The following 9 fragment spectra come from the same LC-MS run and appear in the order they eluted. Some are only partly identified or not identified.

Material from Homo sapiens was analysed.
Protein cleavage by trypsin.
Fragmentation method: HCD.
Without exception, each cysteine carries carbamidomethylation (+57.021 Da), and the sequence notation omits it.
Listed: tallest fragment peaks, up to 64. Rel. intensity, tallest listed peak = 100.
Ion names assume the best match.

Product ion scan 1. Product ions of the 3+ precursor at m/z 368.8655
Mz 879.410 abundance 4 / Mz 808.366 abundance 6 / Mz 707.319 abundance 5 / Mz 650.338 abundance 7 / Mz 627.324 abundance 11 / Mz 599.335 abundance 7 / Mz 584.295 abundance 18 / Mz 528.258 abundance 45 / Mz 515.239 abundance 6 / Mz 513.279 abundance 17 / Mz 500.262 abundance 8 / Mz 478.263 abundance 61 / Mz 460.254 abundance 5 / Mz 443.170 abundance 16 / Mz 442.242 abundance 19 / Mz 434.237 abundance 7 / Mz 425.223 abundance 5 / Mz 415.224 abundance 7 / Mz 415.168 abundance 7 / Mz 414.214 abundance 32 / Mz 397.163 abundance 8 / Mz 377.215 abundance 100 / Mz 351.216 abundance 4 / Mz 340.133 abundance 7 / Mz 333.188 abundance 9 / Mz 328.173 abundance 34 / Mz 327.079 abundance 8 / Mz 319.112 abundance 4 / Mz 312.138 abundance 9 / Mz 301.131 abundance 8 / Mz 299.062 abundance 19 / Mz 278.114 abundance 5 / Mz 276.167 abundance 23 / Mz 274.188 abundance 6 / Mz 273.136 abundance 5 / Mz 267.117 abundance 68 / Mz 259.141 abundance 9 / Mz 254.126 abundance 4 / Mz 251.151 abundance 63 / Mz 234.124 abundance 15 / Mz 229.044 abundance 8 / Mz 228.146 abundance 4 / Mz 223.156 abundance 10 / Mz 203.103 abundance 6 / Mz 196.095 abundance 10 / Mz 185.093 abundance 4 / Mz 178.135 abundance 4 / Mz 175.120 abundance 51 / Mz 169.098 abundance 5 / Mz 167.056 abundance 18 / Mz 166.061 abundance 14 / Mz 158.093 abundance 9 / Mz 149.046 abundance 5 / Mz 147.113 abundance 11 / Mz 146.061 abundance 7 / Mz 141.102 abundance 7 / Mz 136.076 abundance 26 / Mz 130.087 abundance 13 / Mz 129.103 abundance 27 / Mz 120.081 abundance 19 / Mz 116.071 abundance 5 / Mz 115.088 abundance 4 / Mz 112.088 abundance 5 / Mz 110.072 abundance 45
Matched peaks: {"175.120": "y1 +R", "276.167": "y2 +T", "377.215": "y3 +T", "478.263": "y4 +T", "251.151": "b2 +LH", "414.214": "b3 +Y", "528.258": "b4 +N", "627.324": "b5 +V", "158.093": "y1-NH3", "259.141": "y2-NH3", "460.254": "y4-H2O", "223.156": "a2", "500.262": "a4", "599.335": "a5", "185.093": "int(TT-H2O)", "203.103": "int(TT)", "273.136": "int(HY-CO)", "278.114": "int(YN)", "301.131": "int(HY)", "110.072": "immonium H", "112.088": "immonium R-NH3", "136.076": "immonium Y"}
First choice: LHYNVTTTR
Confidence in the match: 99%
Modifications: none; Calculated monoisotopic mass: 1103.5724 Da; Bond coverage: 7 of 8; Taxon: Homo sapiens

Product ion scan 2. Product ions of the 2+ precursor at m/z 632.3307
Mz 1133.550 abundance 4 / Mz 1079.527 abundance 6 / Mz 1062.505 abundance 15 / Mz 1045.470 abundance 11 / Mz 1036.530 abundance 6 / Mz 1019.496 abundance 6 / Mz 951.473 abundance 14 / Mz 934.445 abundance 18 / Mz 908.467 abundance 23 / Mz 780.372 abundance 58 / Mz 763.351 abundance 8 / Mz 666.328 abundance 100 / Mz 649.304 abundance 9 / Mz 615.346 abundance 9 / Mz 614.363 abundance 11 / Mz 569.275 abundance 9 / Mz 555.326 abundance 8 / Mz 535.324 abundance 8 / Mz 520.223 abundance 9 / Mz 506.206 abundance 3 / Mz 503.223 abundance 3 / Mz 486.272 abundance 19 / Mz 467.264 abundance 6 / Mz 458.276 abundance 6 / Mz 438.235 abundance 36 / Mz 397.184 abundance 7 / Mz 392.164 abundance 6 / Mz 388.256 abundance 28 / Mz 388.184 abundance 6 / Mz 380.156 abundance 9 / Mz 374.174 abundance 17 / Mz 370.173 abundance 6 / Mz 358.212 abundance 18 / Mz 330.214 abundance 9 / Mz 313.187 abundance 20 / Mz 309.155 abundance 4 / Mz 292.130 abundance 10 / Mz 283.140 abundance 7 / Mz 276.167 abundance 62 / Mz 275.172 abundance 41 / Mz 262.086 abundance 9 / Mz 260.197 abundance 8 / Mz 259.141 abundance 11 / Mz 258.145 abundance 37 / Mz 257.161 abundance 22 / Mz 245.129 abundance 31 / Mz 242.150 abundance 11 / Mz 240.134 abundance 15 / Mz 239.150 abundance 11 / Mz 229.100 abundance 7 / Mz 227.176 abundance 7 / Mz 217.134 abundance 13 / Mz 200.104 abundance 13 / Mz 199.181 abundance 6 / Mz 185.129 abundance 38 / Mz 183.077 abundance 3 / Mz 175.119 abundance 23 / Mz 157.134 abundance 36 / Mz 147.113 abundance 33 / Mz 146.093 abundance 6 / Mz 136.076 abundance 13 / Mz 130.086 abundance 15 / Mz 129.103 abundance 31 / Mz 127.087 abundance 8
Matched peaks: {"147.113": "y1 +K", "275.172": "y2 +Q", "438.235": "y3 +Y", "569.275": "y4 +M", "666.328": "y5 +P", "780.372": "y6 +N", "951.473": "y7 +K[+43.0058]", "1079.527": "y8 +Q", "185.129": "b2 +LA", "313.187": "b3 +Q", "129.103": "y1-H2O", "130.086": "y1-NH3", "257.161": "y2-H2O", "258.145": "y2-NH3", "649.304": "y5-NH3", "763.351": "y6-NH3", "934.445": "y7-NH3", "1062.505": "y8-NH3", "1133.550": "y9-NH3", "467.264": "b4-NH3", "157.134": "a2", "200.104": "int(AQ)", "229.100": "int(PM)", "292.130": "int(YQ)", "392.164": "int(PMY)", "506.206": "int(NPMY)", "520.223": "int(PMYQ)", "136.076": "immonium Y"}
First choice: LAQK[+43.0058]NPMYQK
Confidence in the match: 99%
Modifications: carbamylation on K4; Calculated monoisotopic mass: 1262.6441 Da; Bond coverage: 8 of 9; Taxon: Homo sapiens

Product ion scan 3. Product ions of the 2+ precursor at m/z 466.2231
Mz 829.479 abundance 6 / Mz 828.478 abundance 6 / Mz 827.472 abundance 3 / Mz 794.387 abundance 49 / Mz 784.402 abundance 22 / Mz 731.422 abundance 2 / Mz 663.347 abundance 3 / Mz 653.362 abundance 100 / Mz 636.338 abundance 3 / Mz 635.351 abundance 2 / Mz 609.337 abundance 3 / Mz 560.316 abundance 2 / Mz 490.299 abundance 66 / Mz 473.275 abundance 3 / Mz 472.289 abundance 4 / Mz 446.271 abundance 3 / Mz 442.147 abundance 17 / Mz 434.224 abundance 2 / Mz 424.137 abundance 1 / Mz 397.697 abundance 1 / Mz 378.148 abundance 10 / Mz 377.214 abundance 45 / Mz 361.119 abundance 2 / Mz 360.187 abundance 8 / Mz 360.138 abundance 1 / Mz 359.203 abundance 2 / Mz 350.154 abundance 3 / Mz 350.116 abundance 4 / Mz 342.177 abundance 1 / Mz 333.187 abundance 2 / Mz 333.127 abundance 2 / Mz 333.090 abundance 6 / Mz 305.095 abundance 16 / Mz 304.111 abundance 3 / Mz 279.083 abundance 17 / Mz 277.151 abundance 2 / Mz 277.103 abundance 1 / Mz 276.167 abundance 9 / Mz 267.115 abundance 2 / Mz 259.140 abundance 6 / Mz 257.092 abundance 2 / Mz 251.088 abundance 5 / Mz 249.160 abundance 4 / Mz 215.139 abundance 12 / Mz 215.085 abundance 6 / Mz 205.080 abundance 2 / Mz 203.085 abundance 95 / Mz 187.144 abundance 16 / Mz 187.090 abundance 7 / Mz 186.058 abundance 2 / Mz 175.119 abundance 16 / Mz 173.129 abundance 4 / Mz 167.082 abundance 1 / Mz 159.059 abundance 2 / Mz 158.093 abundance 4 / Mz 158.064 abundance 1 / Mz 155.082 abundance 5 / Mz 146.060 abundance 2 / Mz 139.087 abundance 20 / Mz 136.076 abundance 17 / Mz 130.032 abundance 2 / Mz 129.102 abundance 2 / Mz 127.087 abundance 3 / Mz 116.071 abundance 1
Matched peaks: {"175.119": "y1 +R", "276.167": "y2 +T", "377.214": "y3 +T", "490.299": "y4 +L", "653.362": "y5 +Y", "784.402": "y6 +M", "279.083": "b2 +M[+15.9949]M", "442.147": "b3 +Y", "158.093": "y1-NH3", "259.140": "y2-NH3", "359.203": "y3-H2O", "360.187": "y3-NH3", "472.289": "y4-H2O", "473.275": "y4-NH3", "635.351": "y5-H2O", "636.338": "y5-NH3", "215.085": "b2-CH4SO", "378.148": "b3-CH4SO", "424.137": "b3-H2O", "251.088": "a2", "434.224": "parent-CH4SO++", "187.144": "int(LT-CO)", "215.139": "int(LT)", "136.076": "immonium Y"}
First choice: M[+15.9949]MYLTTR
Confidence in the match: 98%
Modifications: oxidation on M1; Calculated monoisotopic mass: 930.4303 Da; Bond coverage: 6 of 6; Taxon: Homo sapiens

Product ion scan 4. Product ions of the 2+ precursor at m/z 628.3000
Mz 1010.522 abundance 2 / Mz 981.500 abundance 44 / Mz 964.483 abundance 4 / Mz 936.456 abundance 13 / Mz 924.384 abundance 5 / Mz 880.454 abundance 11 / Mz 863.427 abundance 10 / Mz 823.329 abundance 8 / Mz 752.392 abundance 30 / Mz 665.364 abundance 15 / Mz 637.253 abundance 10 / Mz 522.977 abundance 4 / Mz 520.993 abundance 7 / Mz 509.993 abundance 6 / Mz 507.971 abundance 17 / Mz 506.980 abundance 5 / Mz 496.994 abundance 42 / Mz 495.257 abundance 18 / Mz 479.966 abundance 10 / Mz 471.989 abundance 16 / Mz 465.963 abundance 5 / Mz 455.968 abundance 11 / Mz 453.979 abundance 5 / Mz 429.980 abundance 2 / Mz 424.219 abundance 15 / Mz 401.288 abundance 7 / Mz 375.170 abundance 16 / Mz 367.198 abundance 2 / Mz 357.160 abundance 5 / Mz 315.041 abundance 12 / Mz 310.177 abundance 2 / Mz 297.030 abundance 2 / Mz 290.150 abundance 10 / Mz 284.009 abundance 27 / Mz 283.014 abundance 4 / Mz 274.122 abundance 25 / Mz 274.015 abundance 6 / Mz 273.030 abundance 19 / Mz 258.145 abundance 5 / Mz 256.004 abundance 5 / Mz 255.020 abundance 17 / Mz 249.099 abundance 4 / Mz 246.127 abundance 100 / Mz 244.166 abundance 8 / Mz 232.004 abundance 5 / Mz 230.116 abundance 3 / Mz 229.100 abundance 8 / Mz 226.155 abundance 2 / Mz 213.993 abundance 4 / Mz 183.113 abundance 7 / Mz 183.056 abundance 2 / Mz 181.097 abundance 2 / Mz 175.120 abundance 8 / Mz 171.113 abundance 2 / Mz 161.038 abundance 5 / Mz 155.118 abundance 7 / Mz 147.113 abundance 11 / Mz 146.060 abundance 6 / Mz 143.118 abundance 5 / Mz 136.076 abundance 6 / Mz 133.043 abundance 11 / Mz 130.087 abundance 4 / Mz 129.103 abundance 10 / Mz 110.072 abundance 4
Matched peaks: {"147.113": "y1 +K", "310.177": "y2 +Y", "367.198": "y3 +G", "424.219": "y4 +G", "495.257": "y5 +A", "665.364": "y7 +GI", "752.392": "y8 +S", "880.454": "y9 +Q", "981.500": "y10 +T", "274.122": "b2 +CL", "375.170": "b3 +T", "129.103": "y1-H2O", "130.087": "y1-NH3", "863.427": "y9-NH3", "964.483": "y10-NH3", "357.160": "b3-H2O", "133.043": "a1", "246.127": "a2", "143.118": "int(GI-CO)", "171.113": "int(GI)", "230.116": "int(TQ)", "258.145": "int(SGI)", "136.076": "immonium Y"}
First choice: CLTQSGIAGGYK via the M+1 peak
Confidence in the match: 90%
Modifications: only the fixed ones; Calculated monoisotopic mass: 1253.6074 Da; Bond coverage: 9 of 11; Taxon: Homo sapiens

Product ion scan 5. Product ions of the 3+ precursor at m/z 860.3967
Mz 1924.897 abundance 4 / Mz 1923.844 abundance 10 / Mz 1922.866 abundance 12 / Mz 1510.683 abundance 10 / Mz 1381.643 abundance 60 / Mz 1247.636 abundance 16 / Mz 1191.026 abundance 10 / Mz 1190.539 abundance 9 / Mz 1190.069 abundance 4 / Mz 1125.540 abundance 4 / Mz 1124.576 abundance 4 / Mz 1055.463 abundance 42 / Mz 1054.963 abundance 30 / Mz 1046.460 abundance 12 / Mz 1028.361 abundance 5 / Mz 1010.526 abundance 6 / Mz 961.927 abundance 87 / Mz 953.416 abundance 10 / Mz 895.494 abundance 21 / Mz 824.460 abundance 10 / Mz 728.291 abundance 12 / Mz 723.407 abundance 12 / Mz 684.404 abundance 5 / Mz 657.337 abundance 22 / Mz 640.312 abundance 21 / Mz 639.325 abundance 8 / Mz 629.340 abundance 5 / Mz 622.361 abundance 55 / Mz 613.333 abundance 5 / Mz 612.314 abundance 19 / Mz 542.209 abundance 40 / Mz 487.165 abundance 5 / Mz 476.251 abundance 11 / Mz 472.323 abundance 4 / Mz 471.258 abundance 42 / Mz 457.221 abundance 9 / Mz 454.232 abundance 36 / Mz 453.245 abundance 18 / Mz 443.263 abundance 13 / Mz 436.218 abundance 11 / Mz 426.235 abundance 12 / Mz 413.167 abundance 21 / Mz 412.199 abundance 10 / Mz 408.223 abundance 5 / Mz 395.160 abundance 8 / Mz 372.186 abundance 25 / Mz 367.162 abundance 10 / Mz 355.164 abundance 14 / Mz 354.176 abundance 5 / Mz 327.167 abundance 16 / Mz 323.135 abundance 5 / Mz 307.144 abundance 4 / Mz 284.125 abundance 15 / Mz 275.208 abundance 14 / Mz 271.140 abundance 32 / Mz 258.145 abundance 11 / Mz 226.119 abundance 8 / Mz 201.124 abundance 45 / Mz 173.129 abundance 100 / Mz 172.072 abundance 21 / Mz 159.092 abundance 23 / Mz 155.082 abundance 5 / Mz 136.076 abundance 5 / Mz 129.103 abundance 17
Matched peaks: {"275.208": "y2 +KK", "622.361": "y5 +PSY", "723.407": "y6 +T", "824.460": "y7 +T", "895.494": "y8 +A", "1010.526": "y9 +D", "1124.576": "y10 +N", "1381.643": "y12 +PC", "1510.683": "y13 +E", "1922.866": "y17", "961.927": "y17++", "1054.963": "y18++ +W", "201.124": "b2 +SL", "258.145": "b3 +G", "372.186": "b4 +N", "471.258": "b5 +V", "657.337": "b6 +W", "129.103": "y1-H2O", "953.416": "y17-NH3++", "1046.460": "y18-NH3++", "354.176": "b4-H2O", "355.164": "b4-NH3", "453.245": "b5-H2O", "454.232": "b5-NH3", "639.325": "b6-H2O", "640.312": "b6-NH3", "173.129": "a2", "443.263": "a5", "629.340": "a6", "155.082": "int(PG)", "172.072": "int(GN)", "271.140": "int(GNV)", "284.125": "int(PGE)", "413.167": "int(PGEE)", "457.221": "int(GNVW)", "476.251": "int(PSYK)", "487.165": "int(PCND)", "542.209": "int(PGEEE)", "136.076": "immonium Y", "159.092": "immonium W", "1055.463": "y18++ isotope"}
First choice: SLGNVWPGEEEPCNDATTPSYKK
Confidence in the match: 99%
Modifications: only the fixed ones; Calculated monoisotopic mass: 2578.1646 Da; Bond coverage: 14 of 22; Taxon: Homo sapiens

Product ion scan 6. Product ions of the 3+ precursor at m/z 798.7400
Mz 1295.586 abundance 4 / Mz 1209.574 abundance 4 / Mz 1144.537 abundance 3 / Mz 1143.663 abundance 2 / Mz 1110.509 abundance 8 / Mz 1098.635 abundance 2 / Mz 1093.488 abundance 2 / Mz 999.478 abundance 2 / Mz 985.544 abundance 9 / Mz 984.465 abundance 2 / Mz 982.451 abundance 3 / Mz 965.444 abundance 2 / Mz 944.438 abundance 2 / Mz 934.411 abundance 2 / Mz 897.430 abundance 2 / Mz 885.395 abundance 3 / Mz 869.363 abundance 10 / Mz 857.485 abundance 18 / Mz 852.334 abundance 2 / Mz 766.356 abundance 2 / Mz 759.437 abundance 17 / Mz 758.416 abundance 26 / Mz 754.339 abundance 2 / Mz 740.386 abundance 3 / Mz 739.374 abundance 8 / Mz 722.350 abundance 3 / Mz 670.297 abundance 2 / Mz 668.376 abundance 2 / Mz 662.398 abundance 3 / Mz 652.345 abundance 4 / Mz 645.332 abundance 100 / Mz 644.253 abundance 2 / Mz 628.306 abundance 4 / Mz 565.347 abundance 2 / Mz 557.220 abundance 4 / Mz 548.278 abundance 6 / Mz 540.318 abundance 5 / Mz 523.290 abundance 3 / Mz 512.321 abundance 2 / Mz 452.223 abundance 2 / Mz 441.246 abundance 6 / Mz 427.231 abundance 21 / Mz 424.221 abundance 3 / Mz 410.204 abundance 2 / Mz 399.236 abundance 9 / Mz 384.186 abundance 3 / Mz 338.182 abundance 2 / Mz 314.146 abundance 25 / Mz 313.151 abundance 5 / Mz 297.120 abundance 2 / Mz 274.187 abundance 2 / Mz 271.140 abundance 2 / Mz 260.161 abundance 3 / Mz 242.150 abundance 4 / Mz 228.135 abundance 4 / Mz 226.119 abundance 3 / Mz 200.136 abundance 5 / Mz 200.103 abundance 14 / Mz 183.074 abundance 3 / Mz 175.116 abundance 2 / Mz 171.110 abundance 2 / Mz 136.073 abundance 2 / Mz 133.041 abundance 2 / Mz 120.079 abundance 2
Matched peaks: {"175.116": "y1 +R", "548.278": "y5", "645.332": "y6 +P", "758.416": "y7 +I", "857.485": "y8 +V", "985.544": "y9 +Q", "1098.635": "y10 +L", "200.103": "b2 +AQ", "314.146": "b3 +N", "427.231": "b4 +L", "652.345": "b6 +PQ", "739.374": "b7 +S", "1295.586": "b12", "628.306": "y6-NH3", "183.074": "b2-NH3", "297.120": "b3-NH3", "410.204": "b4-NH3", "722.350": "b7-NH3", "399.236": "a4", "226.119": "int(PQ)", "228.135": "int(NL)", "242.150": "int(LQ)", "313.151": "int(PQS)", "557.220": "int(PENTD)"}
First choice: AQNLPQSPENTDLQVIPGSQTR via the M+1 peak
Confidence in the match: 90%
Modifications: none; Calculated monoisotopic mass: 2392.1983 Da; Bond coverage: 12 of 21; Taxon: Homo sapiens

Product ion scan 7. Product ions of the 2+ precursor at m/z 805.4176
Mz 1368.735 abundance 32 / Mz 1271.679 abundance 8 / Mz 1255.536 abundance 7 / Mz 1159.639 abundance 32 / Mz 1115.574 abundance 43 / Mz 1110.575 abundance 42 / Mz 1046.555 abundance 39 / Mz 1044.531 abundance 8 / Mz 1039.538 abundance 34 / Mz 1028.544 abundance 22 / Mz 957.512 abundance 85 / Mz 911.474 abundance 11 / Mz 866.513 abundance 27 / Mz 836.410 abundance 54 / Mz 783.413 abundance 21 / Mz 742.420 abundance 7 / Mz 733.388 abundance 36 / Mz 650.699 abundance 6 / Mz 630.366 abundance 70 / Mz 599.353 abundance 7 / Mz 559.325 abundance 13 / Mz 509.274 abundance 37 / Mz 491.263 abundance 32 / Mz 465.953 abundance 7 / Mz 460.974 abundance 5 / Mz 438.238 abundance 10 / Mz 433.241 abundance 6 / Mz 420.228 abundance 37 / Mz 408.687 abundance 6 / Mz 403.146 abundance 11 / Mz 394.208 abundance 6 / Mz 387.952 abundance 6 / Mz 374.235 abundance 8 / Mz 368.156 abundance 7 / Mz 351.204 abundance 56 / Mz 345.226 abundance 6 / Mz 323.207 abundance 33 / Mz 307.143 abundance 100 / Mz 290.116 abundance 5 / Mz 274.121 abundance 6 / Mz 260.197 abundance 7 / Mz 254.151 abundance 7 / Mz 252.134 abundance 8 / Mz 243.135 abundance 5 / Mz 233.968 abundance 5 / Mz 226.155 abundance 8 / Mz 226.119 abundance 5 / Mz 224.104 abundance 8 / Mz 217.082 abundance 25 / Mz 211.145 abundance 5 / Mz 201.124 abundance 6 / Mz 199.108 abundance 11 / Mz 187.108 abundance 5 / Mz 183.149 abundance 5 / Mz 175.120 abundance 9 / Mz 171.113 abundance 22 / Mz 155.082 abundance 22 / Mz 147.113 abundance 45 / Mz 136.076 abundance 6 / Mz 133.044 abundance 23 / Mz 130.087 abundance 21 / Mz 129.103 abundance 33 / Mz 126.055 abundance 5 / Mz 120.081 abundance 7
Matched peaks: {"147.113": "y1 +K", "307.143": "y2 +C", "420.228": "y3 +L", "630.366": "y5 +PL", "957.512": "y8 +PTE", "1028.544": "y9 +A", "1115.574": "y10 +S", "1271.679": "y12 +GV", "1368.735": "y13 +P", "733.388": "y14++ +P", "129.103": "y1-H2O", "130.087": "y1-NH3", "290.116": "y2-NH3", "224.104": "b2-H2O", "252.134": "int(PPG)", "254.151": "int(PGV)", "351.204": "int(PPGV)", "438.238": "int(PPGVS)", "509.274": "int(PPGVSA)", "133.044": "immonium C(cam)"}
First choice: [+43.0058]-TPPGVSAPTEPLLCK
Confidence in the match: 99%
Modifications: carbamylation on the N-terminus; Calculated monoisotopic mass: 1608.8181 Da; Bond coverage: 10 of 14; Taxon: Homo sapiens

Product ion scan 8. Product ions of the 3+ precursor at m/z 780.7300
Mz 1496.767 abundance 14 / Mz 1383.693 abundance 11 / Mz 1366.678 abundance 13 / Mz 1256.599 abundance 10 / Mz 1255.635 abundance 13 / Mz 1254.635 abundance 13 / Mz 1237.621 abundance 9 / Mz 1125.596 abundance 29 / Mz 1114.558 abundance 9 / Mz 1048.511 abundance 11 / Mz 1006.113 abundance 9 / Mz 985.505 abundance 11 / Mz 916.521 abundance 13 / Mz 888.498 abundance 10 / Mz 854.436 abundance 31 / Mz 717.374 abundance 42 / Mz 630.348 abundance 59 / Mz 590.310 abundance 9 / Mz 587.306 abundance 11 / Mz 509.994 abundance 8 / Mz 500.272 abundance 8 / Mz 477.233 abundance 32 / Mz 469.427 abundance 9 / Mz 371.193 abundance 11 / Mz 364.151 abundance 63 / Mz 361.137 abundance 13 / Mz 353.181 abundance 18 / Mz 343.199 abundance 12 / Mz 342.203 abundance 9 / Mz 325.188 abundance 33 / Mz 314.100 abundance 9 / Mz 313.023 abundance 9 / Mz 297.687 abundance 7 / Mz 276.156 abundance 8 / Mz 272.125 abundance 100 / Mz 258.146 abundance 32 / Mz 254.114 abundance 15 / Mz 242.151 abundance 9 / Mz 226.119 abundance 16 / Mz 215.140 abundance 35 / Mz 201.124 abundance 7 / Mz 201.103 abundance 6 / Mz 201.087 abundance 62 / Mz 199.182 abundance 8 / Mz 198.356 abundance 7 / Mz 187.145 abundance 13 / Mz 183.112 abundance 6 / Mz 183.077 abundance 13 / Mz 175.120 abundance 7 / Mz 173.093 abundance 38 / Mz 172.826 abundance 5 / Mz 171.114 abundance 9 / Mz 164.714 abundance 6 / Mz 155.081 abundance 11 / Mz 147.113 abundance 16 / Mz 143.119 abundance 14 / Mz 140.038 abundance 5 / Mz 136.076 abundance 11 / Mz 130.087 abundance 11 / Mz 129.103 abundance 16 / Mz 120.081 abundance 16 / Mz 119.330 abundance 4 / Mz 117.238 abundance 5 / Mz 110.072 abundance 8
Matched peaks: {"147.113": "y1 +K", "276.156": "y2 +E", "630.348": "y6", "717.374": "y7 +S", "854.436": "y8 +H", "1125.596": "y11 +SAI", "1254.635": "y12 +E", "201.087": "b2 +EA", "272.125": "b3 +A", "371.193": "b4 +V", "129.103": "y1-H2O", "130.087": "y1-NH3", "258.146": "y2-H2O", "183.077": "b2-H2O", "254.114": "b3-H2O", "353.181": "b4-H2O", "173.093": "a2", "343.199": "a4", "143.119": "int(AV-CO)", "155.081": "int(PG)", "171.114": "int(AV)", "183.112": "int(TV-H2O)", "201.124": "int(TV)", "242.151": "int(LQ)", "342.203": "int(DIL)", "361.137": "int(SASD)", "110.072": "immonium H", "1255.635": "y12 isotope"}
First choice: EAAVSASDILQESAIHSPGTVEK via the M+1 peak
Confidence in the match: 60%
Other contenders: EAAVSASDILQ[+0.9840]ESAIHSPGTVEK [30%]
Taxon: Homo sapiens

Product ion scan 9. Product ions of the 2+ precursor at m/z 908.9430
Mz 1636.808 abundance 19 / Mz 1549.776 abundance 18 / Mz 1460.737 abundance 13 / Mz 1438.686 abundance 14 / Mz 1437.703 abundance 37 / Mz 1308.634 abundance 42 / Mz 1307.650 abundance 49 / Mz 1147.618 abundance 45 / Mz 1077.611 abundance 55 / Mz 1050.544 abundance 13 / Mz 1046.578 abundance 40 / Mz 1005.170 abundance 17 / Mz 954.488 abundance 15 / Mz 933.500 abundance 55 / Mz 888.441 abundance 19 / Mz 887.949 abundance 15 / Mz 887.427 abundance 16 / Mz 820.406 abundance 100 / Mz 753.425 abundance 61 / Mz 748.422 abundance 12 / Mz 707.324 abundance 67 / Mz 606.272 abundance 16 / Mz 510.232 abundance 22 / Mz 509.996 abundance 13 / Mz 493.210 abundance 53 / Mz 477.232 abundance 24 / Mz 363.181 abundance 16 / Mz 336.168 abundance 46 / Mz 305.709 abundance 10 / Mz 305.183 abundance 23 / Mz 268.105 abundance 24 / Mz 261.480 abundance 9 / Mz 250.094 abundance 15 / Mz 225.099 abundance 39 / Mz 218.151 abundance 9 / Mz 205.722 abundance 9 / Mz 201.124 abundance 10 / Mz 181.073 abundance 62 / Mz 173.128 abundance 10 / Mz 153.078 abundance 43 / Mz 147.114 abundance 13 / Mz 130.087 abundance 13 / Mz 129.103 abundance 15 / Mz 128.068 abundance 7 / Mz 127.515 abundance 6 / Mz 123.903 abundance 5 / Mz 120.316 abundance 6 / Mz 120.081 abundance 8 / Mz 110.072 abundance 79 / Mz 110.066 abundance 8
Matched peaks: {"147.114": "y1 +K", "218.151": "y2 +A", "305.183": "y3 +S", "477.232": "y5 +GD", "606.272": "y6 +E", "707.324": "y7 +T", "820.406": "y8 +L", "933.500": "y9 +I", "1046.578": "y10 +L", "1147.618": "y11 +T", "1307.650": "y12 +C", "1549.776": "y14 +LE", "1636.808": "y15 +S", "181.073": "b1 +[+43.0058]-H", "268.105": "b2 +S", "510.232": "b4 +LE", "129.103": "y1-H2O", "130.087": "y1-NH3", "201.124": "y2-NH3", "250.094": "b2-H2O", "363.181": "b3-H2O", "153.078": "a1", "110.072": "immonium H"}
First choice: [+43.0058]-HSLECTLILTEGDSAK
Confidence in the match: 99%
Modifications: carbamylation on the N-terminus; Calculated monoisotopic mass: 1815.8673 Da; Bond coverage: 13 of 15; Taxon: Homo sapiens